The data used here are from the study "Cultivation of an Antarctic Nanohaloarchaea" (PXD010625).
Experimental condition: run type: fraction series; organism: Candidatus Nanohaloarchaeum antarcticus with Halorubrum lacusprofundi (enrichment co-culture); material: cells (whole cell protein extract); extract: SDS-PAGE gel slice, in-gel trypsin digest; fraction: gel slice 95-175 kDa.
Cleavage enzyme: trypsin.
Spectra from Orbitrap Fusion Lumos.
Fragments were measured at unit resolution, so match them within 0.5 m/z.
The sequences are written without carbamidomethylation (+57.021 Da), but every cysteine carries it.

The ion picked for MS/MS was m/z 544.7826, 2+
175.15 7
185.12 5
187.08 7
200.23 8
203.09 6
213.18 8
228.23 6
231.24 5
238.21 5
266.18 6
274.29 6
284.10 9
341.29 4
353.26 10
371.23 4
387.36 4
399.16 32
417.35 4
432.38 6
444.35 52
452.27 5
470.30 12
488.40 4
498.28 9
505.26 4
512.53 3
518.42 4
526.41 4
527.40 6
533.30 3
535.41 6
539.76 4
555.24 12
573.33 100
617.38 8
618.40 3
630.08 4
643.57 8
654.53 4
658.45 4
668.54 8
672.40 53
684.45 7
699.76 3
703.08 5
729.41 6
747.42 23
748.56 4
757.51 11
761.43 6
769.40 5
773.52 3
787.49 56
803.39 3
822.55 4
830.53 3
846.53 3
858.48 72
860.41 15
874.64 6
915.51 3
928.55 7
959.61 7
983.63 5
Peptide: ETADVEGLVR, 0.99
Modifications: none | Error: -0.3 ppm | Measured neutral mass: 1087.551 Da | Order taken from the database: L8-V9
Peak assignments: 175.15 = y1, 203.09 = a2, 213.18 = b2-H2O, 231.24 = b2, 284.10 = b3-H2O, 387.36 = y3, 399.16 = b4-H2O, 444.35 = y4, 498.28 = b5-H2O, 573.33 = y5, 672.40 = y6, 769.40 = y7-H2O, 787.49 = y7, 858.48 = y8, 959.61 = y9